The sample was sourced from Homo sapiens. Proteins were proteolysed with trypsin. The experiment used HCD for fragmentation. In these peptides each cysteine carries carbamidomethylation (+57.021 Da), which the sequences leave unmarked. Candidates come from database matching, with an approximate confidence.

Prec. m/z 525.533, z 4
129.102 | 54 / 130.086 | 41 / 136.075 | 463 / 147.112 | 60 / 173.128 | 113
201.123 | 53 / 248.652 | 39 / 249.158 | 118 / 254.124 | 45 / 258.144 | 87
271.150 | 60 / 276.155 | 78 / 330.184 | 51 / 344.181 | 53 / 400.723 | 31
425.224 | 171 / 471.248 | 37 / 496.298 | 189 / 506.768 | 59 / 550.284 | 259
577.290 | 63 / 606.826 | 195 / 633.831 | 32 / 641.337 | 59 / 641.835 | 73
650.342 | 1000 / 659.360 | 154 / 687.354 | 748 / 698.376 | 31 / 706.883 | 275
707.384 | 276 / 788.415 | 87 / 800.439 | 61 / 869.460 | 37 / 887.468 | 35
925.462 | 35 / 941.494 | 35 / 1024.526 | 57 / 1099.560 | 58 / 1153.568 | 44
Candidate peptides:
- NRPGVYISLSAHRSWVEK	0.99
Elemental formula: C94H147N29O26 | Theoretical neutral mass: 2098.1072 Da | Taxon: Homo sapiens | Observed mass: 2098.103 Da
Labelled peaks: 650.342 is y11(2+), 687.354 is b6, 136.075 is Imm-Y, 707.384 is y12(2+) iso1, 706.883 is y12(2+), 550.284 is y9(2+), 606.826 is y10(2+), 425.224 is b4, 659.360 is a6, 173.128 is int. IS-CO, 788.415 is y13(2+), 258.144 is y2-H2O, 276.155 is y2, 641.835 is y11-H2O(2+) iso1, 800.439 is b7, 147.112 is y1, 271.150 is b2, 641.337 is y11-H2O(2+), 506.768 is y8(2+), 1099.560 is y9, 129.102 is y1-H2O, 344.181 is b6(2+), 201.123 is int. IS, 254.124 is b2-NH3, 130.086 is y1-NH3, 869.460 is b8-H2O, 471.248 is y7(2+), 941.494 is y7, 887.468 is b8, 698.376 is y12-NH3(2+), 400.723 is b7(2+)